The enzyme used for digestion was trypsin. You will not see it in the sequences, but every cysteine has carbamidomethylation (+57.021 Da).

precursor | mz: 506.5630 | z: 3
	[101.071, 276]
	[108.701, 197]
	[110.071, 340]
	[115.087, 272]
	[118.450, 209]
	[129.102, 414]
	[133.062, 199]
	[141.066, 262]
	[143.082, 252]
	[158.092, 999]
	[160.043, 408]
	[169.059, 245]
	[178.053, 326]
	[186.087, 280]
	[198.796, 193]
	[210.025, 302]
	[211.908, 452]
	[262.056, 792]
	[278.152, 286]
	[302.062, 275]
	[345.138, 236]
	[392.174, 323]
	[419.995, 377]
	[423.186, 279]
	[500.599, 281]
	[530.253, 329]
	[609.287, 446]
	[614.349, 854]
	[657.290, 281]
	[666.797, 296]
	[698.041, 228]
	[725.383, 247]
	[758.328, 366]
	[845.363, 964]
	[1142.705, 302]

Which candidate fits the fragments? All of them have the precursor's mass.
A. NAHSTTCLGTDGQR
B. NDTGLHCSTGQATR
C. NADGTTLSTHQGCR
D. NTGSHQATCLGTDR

C, peptide NADGTTLSTHQGCR. b and y ions matched in the spectrum: 2 for A, 0 for B, 9 for C and 0 for D.

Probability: 99%
Ions assigned: a(2) (158.09); y(7) (845.36); y(11)²⁺ (609.29); y(6) (758.33); immonium H (110.07); y(9)²⁺ (530.25); y(3) (392.17); y(12)²⁺ (666.80); y(5) (657.29); b(2) (186.09); y(7)²⁺ (423.19); immonium Q (101.07); b(2)-NH3 (169.06); int ADGT (345.14)